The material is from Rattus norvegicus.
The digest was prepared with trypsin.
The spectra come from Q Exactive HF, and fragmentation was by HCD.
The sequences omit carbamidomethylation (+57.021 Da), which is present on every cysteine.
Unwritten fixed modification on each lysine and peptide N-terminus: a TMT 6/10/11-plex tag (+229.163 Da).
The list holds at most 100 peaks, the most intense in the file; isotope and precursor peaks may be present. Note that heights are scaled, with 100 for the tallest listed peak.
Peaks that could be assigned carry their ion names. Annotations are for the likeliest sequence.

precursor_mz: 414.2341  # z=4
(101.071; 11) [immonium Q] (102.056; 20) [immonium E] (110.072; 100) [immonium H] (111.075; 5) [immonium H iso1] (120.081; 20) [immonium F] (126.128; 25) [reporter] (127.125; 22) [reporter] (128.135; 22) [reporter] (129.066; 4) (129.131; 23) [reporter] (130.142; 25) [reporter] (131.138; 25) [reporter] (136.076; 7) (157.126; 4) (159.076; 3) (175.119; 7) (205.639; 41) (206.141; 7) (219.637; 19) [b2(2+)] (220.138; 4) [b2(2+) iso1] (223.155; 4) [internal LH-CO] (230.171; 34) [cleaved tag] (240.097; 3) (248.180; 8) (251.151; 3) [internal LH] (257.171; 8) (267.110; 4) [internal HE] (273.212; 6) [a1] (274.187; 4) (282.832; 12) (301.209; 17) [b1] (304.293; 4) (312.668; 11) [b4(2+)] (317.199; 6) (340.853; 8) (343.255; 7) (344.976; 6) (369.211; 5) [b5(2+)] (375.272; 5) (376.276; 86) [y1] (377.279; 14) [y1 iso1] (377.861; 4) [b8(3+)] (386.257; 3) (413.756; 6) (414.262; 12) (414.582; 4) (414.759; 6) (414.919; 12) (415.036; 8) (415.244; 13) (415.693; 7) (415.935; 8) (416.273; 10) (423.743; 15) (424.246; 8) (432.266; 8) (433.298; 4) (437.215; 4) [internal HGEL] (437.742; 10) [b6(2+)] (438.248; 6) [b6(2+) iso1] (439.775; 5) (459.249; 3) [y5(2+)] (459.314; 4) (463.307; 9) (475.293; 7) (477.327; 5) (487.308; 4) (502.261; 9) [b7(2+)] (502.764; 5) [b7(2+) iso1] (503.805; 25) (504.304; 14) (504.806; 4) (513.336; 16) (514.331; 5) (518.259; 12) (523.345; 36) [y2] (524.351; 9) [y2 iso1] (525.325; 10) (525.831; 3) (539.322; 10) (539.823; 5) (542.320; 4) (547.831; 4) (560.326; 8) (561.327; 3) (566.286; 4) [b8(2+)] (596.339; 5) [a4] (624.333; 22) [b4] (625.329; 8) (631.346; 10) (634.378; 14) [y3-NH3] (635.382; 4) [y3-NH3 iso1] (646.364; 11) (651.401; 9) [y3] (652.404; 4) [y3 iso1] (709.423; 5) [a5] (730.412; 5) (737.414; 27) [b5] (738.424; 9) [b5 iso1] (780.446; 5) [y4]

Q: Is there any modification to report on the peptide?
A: No, none to report.

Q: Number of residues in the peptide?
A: 10 residues long.

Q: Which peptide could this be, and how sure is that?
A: AHGELHEQFK - 99%